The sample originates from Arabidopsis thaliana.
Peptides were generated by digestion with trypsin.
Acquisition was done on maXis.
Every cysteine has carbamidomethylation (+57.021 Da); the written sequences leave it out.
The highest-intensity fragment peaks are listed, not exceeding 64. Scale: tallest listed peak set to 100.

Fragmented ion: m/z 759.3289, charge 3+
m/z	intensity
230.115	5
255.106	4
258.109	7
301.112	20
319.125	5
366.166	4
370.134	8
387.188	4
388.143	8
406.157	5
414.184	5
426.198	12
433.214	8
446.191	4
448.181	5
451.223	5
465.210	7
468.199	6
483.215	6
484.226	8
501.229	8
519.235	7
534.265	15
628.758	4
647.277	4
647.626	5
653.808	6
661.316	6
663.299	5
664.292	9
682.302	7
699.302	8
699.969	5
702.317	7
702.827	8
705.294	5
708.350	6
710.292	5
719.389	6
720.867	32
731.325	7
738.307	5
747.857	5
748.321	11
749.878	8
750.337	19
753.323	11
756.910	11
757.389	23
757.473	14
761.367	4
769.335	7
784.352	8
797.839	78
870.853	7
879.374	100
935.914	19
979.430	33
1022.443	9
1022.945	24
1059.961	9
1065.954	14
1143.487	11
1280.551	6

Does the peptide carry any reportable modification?
Negative.

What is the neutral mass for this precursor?
Take the m/z, subtract 1.00728, multiply what remains by 3, and you get 2274.965 Da.

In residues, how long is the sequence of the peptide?
The peptide has 21 residues.

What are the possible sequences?
GSSSSLYGQEHYTESETGNSR
Match confidence: high, 99%
Other possibilities: n/a

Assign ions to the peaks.
* 230.115 = internal-QE-CO
* 258.109 = internal-QE
* 301.112 = b4-H2O
* 319.125 = b4
* 388.143 = b5-H2O
* 406.157 = b5
* 433.214 = y4
* 501.229 = b6-H2O
* 519.235 = b6
* 534.265 = y5
* 663.299 = y6
* 664.292 = b7-H2O
* 682.302 = b7
* 699.302 = b13++
* 705.294 = y12++
* 750.337 = y7
* 753.323 = precursor-H2O+++
* 769.335 = y13++
* 797.839 = y14++
* 870.853 = y15-NH3++
* 879.374 = y8
* 935.914 = y16++
* 979.430 = y17++
* 1022.945 = y18++
* 1143.487 = y10
* 1280.551 = y11

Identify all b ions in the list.
b4, b5, b6, b7 and b13.

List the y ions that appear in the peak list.
y4, y5, y6, y7, y8, y10, y11, y12, y13, y14, y16, y17 and y18.

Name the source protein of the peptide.
Protein NAP1 (NAP1, Q5S2C4), residues 1348 to 1368; number of other genes with the same peptide: 3.

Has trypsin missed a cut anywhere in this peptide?
None were missed.